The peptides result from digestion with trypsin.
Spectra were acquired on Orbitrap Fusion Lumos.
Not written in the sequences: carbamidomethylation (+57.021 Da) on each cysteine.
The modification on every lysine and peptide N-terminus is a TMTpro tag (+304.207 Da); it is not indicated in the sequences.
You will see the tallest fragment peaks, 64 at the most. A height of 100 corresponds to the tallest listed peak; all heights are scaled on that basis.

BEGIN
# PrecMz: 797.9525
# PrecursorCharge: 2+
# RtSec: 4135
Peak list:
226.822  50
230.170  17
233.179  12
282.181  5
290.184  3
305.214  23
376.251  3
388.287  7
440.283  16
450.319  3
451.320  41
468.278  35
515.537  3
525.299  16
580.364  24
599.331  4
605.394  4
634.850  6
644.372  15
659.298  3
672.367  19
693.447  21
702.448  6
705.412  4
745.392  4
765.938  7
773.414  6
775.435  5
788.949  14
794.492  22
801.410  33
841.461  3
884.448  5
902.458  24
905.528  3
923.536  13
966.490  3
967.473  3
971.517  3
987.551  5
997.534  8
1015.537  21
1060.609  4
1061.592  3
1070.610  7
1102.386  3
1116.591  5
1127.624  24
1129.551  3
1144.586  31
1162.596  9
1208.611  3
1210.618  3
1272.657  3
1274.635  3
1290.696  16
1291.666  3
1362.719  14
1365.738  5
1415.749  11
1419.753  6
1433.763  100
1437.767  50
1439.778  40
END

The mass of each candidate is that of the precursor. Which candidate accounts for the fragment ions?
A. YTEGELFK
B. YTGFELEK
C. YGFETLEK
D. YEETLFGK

The answer is YGFETLEK, option C. A count of matched b and y ions gives 6 for A, 9 for B, 14 for C and 4 for D.

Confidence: 0.99
Assigned peaks: 305.214 intact tag, 440.283 a1, 451.320 y1, 468.278 b1, 525.299 b2, 580.364 y2, 644.372 a3, 672.367 b3, 693.447 y3, 773.414 a4, 788.949 precursor-H2O++, 794.492 y4, 801.410 b4, 884.448 b5-H2O, 902.458 b5, 905.528 y5-H2O, 923.536 y5, 987.551 a6, 997.534 b6-H2O, 1015.537 b6, 1070.610 y6, 1116.591 a7, 1127.624 y7, 1144.586 b7